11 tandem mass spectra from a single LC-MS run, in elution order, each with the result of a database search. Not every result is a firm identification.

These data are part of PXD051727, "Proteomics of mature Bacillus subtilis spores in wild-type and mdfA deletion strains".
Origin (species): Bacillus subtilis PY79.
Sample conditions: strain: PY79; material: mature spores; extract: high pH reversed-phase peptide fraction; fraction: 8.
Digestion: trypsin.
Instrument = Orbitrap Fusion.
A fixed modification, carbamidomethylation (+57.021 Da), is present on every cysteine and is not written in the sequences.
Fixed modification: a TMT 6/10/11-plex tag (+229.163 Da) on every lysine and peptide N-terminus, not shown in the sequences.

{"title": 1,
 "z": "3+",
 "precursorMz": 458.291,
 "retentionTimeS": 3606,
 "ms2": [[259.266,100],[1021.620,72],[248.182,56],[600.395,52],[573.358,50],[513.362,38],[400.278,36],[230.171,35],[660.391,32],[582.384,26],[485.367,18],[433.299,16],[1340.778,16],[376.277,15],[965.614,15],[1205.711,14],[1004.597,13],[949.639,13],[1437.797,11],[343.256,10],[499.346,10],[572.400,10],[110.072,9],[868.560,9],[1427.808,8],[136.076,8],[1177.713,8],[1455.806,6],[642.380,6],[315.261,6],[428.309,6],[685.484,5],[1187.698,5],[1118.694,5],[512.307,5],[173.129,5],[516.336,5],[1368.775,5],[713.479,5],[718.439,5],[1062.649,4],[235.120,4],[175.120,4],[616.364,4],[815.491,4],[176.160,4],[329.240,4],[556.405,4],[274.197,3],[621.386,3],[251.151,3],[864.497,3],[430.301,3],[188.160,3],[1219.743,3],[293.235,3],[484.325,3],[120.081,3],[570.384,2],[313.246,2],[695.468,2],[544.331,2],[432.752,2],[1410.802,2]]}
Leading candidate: LGISLSGT[Dehydrated]GK
P(correct): 90%
Monoisotopic mass: 1371.8491 Da; Matched intensity: 44%; Bonds covered: 9 of 9; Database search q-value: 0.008; Taxon: Bacillus subtilis
What each peak is: b4 = 600.395, y4 = 573.358, b3 = 513.362, b2 = 400.278, whole tag = 230.171, y5 = 660.391, b4-H2O = 582.384, a3 = 485.367, y2 = 433.299, y1 = 376.277, b1 = 343.256, a4 = 572.400, y5-H2O = 642.380, a1 = 315.261, a5 = 685.484, y3 = 516.336, b5 = 713.479, b5-H2O = 695.468

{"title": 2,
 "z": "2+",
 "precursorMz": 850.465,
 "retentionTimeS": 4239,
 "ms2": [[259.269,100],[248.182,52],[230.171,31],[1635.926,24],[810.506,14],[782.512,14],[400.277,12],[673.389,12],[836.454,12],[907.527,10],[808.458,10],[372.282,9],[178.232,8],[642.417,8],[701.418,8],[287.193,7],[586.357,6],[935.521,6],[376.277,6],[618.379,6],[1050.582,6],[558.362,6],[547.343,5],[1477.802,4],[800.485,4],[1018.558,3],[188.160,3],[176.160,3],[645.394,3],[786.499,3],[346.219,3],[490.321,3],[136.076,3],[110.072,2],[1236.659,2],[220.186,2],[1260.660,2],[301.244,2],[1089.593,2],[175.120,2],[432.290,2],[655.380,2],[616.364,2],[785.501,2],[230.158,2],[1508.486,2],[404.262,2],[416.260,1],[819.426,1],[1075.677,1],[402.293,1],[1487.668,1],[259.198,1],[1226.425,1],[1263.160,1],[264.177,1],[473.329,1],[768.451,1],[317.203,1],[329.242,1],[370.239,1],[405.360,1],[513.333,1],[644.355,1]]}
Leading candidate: GLWSYVM[Oxidation]AGNK
P(correct): 99%
Monoisotopic mass: 1698.9169 Da; Matched intensity: 39%; Bonds covered: 10 of 10; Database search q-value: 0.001; Taxon: Bacillus subtilis; Peptide ends: one end was not made by the enzyme
What each peak is: whole tag = 230.171, b2 = 400.277, b4 = 673.389, b5 = 836.454, a6 = 907.527, a5 = 808.458, a2 = 372.282, y5-CH4SO = 701.418, b1 = 287.193, b3 = 586.357, b6 = 935.521, y1 = 376.277, y4 = 618.379, y8-CH4SO = 1050.582, a3 = 558.362, y3 = 547.343, y6-CH4SO = 800.485, b7-CH4SO = 1018.558, a4 = 645.394, y2 = 490.321, immonium Y = 136.076, y9-CH4SO = 1236.659, b10-CH4SO = 1260.660, b8-CH4SO = 1089.593, b4-H2O = 655.380, a1 = 259.198

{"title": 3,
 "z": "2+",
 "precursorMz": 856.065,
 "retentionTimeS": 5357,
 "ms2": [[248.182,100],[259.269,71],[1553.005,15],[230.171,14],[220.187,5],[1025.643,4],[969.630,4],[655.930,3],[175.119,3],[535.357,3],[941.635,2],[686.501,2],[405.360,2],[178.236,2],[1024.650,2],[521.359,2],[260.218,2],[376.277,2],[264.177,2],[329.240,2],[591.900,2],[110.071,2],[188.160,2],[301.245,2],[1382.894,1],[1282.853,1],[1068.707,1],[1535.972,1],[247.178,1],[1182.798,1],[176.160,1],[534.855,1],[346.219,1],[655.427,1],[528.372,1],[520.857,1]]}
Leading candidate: VKPWVIQLLR isolated at M+1
P(correct): 85%
Alternatives: another sequence or form (confidence 15%)
Monoisotopic mass: 1709.1122 Da; Matched intensity: 14%; Bonds covered: 6 of 9; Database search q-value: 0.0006; Taxon: Bacillus subtilis
What each peak is: whole tag = 230.171, b4 = 969.630, b7(2+)+i = 655.930, y1 = 175.119, b5(2+)+i = 535.357, a4 = 941.635, b2 = 686.501, b1 = 329.240, a1 = 301.245, b5 = 1068.707, b5(2+) = 534.855, b7(2+) = 655.427

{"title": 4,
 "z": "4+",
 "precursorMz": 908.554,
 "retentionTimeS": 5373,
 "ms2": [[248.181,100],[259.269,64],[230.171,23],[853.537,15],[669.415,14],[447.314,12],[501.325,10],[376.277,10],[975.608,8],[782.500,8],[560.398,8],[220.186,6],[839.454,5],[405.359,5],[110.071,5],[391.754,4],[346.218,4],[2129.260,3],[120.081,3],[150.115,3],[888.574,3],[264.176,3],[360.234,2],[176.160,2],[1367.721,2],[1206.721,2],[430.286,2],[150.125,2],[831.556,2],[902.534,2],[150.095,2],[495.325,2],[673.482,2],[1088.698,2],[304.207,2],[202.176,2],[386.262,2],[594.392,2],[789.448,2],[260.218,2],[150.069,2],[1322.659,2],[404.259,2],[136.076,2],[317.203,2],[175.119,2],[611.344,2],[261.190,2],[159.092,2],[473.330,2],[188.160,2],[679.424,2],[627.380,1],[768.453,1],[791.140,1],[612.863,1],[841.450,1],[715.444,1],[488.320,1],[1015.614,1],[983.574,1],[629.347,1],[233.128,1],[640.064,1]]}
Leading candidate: SIAPAIALGNSVVHKPDIQTAISGGTIIAK isolated at M+1
P(correct): 45%
Alternatives: SIAPAIALGNSVVHKPDIQTALSGGTIIAK isolated at M+1 (confidence 45%)
Mass alone cannot separate the I and L versions.
What each peak is for the leading candidate: whole tag = 230.171, b7 = 853.537, b5 = 669.415, y2 = 447.314, b3 = 501.325, y1 = 376.277, y8 = 975.608, b6 = 782.500, y3 = 560.398, immonium H = 110.071, b17 = 2129.260, y7 = 888.574, b2 = 430.286, y6 = 831.556, y4 = 673.482, y9 = 1088.698, int VHK = 594.392, b1 = 317.203, a3 = 473.330

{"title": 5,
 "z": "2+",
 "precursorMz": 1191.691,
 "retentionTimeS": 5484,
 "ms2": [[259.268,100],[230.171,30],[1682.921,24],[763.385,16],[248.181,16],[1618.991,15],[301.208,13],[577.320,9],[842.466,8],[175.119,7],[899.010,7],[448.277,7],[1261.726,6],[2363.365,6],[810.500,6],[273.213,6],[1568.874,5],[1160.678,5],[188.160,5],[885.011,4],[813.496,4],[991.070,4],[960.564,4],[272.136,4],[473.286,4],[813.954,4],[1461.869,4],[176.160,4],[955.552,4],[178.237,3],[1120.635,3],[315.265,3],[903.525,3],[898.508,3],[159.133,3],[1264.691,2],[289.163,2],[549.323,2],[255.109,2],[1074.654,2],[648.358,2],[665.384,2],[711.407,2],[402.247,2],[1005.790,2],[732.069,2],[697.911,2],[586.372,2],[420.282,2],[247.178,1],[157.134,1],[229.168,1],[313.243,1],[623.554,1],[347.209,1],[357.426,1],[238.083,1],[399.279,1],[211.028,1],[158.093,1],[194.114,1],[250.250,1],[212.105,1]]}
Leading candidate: AFEADKTSIFGGIIALNR isolated at M+1
P(correct): 99%
Monoisotopic mass: 2380.3520 Da; Matched intensity: 48%; Bonds covered: 15 of 17; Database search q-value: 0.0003; Taxon: Bacillus subtilis
What each peak is: whole tag = 230.171, b12 = 1682.921, b5 = 763.385, y13 = 1618.991, b1 = 301.208, b3 = 577.320, y1 = 175.119, b13(2+)+i = 899.010, b2 = 448.277, y12 = 1261.726, a1 = 273.213, b10 = 1568.874, y11 = 1160.678, y8 = 813.496, y9 = 960.564, y2-NH3 = 272.136, y4 = 473.286, b6 = 1120.635, b13(2+) = 898.508, y2 = 289.163, a3 = 549.323, b4 = 648.358, b9(2+) = 711.407, y3 = 402.247, y5 = 586.372, a2 = 420.282, y1-NH3 = 158.093

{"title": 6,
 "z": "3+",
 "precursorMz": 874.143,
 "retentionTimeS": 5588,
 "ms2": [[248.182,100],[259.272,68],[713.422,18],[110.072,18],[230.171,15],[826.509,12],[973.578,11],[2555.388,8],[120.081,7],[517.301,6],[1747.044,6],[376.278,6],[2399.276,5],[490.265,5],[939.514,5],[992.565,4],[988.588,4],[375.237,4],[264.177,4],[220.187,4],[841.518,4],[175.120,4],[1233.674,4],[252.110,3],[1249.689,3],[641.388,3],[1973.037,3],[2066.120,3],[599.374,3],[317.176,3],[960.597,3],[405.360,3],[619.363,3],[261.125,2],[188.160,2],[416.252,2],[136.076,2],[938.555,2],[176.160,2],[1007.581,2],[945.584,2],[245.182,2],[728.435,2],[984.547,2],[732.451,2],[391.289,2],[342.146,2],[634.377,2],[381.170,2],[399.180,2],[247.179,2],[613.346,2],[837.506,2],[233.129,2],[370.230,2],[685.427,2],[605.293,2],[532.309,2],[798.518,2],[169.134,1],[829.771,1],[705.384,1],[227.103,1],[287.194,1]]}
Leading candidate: GM[Oxidation]LTGPVTILNWSFPRN[Deamidated]DISR
P(correct): 50%
Alternatives: GM[Oxidation]LTGPVTILNWSFPRNDISR isolated at M+1 (confidence 10%); another sequence or form (confidence 40%)
Either deamidation, or the instrument picked a heavier isotope.
What each peak is for the leading candidate: whole tag = 230.171, immonium F = 120.081, y4 = 490.265, y3 = 375.237, y1 = 175.120, b5-CH4SO = 641.388, y17 = 1973.037, b8-CH4SO = 938.555, b8-H2O = 984.547, b7-CH4SO = 837.506, b2-CH4SO = 370.230, y5 = 605.293, b5 = 705.384, b1 = 287.194

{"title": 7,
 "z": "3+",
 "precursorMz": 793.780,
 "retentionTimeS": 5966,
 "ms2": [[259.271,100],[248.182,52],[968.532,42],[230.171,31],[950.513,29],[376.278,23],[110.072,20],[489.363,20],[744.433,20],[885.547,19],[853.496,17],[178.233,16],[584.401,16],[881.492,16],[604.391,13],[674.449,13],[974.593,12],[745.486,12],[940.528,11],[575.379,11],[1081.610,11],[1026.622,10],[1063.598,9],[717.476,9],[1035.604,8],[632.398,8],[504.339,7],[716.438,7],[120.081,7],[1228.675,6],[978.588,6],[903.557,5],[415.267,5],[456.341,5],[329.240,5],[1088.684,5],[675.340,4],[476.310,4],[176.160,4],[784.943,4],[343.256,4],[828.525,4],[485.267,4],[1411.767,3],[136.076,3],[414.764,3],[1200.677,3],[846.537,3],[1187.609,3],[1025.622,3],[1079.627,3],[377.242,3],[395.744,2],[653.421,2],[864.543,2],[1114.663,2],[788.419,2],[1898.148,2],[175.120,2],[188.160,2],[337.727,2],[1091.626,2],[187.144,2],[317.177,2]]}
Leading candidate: LLQCHSLFATNFLDLK isolated at M+1
P(correct): 99%
Monoisotopic mass: 2377.3234 Da; Matched intensity: 48%; Bonds covered: 15 of 15; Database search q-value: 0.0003; Taxon: Bacillus subtilis
What each peak is: b6 = 968.532, whole tag = 230.171, b6-H2O = 950.513, y1 = 376.278, immonium H = 110.072, y2 = 489.363, b4 = 744.433, a5 = 853.496, b3 = 584.401, b5 = 881.492, y3 = 604.391, a6 = 940.528, b7 = 1081.610, b7-H2O = 1063.598, y4 = 717.476, a4 = 716.438, immonium F = 120.081, b8 = 1228.675, y6 = 978.588, b2 = 456.341, b1 = 343.256, a8 = 1200.677, y5-H2O = 846.537, y7 = 1079.627, y5 = 864.543

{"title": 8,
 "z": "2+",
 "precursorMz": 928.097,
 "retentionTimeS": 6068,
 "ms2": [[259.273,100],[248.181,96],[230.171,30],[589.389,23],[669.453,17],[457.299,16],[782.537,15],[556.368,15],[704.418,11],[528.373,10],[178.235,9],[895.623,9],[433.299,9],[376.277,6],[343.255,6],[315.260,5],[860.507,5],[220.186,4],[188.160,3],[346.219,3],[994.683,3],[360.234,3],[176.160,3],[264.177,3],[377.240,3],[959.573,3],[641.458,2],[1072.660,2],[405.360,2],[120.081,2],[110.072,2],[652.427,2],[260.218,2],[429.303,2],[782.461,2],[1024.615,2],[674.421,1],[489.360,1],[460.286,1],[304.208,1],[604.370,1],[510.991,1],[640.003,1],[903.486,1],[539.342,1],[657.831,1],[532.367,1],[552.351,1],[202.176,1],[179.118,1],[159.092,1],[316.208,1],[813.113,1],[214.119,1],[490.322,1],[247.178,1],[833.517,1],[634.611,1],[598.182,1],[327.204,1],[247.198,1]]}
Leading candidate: LNVILLVGVN[Deamidated]GVGK isolated at M+1
P(correct): 90%
Monoisotopic mass: 1853.1756 Da; Matched intensity: 43%; Bonds covered: 12 of 13; Taxon: Bacillus subtilis
What each peak is: whole tag = 230.171, y4 = 589.389, b4 = 669.453, b2 = 457.299, b5 = 782.537, b3 = 556.368, y5 = 704.418, a3 = 528.373, b6 = 895.623, y2 = 433.299, y1 = 376.277, b1 = 343.255, a1 = 315.260, y7 = 860.507, b7 = 994.683, y8 = 959.573, a4 = 641.458, y9 = 1072.660, b4-NH3 = 652.427, a2 = 429.303, b3-NH3 = 539.342, y3 = 532.367, int GVG = 214.119, int NVI = 327.204

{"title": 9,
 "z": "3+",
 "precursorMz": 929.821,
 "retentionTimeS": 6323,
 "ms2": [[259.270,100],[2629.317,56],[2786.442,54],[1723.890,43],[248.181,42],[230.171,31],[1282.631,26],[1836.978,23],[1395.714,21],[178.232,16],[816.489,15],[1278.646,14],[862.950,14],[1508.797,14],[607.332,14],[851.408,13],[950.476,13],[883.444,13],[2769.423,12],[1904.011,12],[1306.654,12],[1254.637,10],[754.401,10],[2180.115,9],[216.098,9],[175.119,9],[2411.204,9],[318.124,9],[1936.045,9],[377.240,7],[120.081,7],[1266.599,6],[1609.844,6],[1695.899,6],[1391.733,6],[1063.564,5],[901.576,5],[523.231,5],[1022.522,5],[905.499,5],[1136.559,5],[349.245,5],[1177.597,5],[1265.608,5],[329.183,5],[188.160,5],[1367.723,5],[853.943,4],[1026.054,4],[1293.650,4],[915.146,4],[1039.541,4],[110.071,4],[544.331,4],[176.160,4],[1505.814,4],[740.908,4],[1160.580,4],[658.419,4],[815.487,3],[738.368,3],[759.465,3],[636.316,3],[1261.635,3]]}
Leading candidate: FTEFERNELITNLVNTLSTCR isolated at M+1
P(correct): 99%
Monoisotopic mass: 2785.4272 Da; Matched intensity: 57%; Bonds covered: 15 of 20; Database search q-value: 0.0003; Taxon: Bacillus subtilis
What each peak is: parent = 2786.442, b12 = 1723.890, whole tag = 230.171, b8 = 1282.631, b13 = 1836.978, b9 = 1395.714, y11 = 1278.646, b10 = 1508.797, b3 = 607.332, y7 = 851.408, y8 = 950.476, b5 = 883.444, y16 = 1904.011, a8 = 1254.637, b4 = 754.401, y18 = 2180.115, int TN = 216.098, y1 = 175.119, y2-NH3 = 318.124, b14 = 1936.045, b1 = 377.240, immonium F = 120.081, b11 = 1609.844, a12 = 1695.899, y12 = 1391.733, y9 = 1063.564, y4 = 523.231, b6-NH3 = 1022.522, b7-NH3 = 1136.559, a1 = 349.245, y10 = 1177.597, b8-NH3 = 1265.608, int ITN = 329.183, a9 = 1367.723, b12-NH3(2+) = 853.943, b6 = 1039.541, y10-NH3 = 1160.580, y5 = 636.316, y11-NH3 = 1261.635

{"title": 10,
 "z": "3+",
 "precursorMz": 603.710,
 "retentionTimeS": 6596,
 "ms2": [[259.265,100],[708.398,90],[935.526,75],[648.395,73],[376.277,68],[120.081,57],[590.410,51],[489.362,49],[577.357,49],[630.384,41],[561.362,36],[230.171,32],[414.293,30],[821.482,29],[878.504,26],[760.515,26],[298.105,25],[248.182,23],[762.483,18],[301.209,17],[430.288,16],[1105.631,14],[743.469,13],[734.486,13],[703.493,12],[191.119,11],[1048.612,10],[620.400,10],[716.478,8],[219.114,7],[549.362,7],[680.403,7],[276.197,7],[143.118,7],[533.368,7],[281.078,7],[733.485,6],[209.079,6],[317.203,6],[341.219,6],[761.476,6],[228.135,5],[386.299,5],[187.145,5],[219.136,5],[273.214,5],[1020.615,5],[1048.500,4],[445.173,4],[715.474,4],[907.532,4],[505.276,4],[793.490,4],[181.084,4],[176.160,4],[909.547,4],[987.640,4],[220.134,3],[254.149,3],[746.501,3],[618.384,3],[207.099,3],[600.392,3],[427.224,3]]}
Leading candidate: SLFMIGGLGLTLK isolated at M+1
P(correct): 99%
Monoisotopic mass: 1807.1047 Da; Matched intensity: 55%; Bonds covered: 12 of 12; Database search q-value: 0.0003; Taxon: Bacillus subtilis
What each peak is: b4 = 708.398, b7 = 935.526, y1 = 376.277, immonium F = 120.081, y3 = 590.410, y2 = 489.362, b3 = 577.357, whole tag = 230.171, b5 = 821.482, b6 = 878.504, y5 = 760.515, b2 = 430.288, b9 = 1105.631, y4 = 703.493, b8 = 1048.612, a3 = 549.362, a4 = 680.403, b1 = 317.203, int IGGL = 341.219, int IGG = 228.135, a8 = 1020.615, a7 = 907.532, a5 = 793.490, y8 = 987.640

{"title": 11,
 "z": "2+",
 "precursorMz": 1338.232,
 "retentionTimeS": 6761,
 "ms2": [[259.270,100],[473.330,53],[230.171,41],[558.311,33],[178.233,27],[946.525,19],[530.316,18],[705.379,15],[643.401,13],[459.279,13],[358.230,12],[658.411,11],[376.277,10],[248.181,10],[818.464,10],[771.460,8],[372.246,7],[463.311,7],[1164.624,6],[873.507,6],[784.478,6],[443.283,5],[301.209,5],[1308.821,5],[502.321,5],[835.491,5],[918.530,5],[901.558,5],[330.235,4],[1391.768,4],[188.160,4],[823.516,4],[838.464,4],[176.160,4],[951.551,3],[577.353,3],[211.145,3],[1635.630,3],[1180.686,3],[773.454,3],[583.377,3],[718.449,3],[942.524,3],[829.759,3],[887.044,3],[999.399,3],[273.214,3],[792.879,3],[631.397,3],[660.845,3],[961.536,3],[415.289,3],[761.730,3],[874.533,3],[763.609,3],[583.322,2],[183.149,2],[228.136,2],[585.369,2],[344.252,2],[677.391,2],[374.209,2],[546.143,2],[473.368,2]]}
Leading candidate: AAADFLQIPLYQYLGGFNSK isolated at M+1
P(correct): 75%
Alternatives: AAADFLQIPLYQ[Deamidated]YLGGFNSK (confidence 20%)
Either deamidation, or the instrument picked a heavier isotope.
Taxon: Bacillus subtilis
What each peak is for the leading candidate: whole tag = 230.171, b4 = 558.311, b7 = 946.525, a4 = 530.316, b5 = 705.379, y1 = 376.277, b6 = 818.464, b2 = 372.246, y2 = 463.311, b3 = 443.283, b1 = 301.209, a7 = 918.530, y6 = 838.464, y7 = 951.551, y3 = 577.353, a1 = 273.214, a3 = 415.289, int LGG = 228.136, a2 = 344.252, int PLY = 374.209